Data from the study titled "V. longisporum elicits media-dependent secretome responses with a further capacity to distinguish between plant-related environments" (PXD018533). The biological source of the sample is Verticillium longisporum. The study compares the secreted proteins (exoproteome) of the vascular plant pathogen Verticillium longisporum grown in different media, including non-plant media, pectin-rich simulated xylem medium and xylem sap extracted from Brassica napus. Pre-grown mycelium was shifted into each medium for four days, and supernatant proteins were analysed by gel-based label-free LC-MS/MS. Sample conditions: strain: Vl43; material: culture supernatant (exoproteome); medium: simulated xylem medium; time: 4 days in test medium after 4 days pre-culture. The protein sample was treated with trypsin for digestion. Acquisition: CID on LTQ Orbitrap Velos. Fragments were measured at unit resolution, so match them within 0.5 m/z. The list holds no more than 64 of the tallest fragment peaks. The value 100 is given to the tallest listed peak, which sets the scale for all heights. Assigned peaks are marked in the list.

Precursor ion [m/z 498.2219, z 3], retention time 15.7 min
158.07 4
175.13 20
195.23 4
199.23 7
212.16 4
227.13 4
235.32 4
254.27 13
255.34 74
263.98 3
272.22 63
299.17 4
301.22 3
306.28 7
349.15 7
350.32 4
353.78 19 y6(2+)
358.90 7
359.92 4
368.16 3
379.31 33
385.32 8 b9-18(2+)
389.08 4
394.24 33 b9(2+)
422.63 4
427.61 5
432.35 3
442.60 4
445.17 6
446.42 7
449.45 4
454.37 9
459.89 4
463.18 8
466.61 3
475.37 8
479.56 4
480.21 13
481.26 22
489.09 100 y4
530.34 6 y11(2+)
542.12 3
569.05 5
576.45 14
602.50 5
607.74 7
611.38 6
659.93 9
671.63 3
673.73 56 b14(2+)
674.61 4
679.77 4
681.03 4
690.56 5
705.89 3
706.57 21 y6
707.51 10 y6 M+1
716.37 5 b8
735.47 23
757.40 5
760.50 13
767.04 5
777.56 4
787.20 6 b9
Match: VSC(+57.02)SPAGGAGC(+57.02)ENVK (high)
Theoretical neutral mass: 1491.6446 Da | Bonds covered: 5 of 14 | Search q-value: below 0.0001 | Precursor neutral mass: 1491.644 Da | Residues the ladder does not order: V1-S4, P5-G8, G10-C11, E12-V14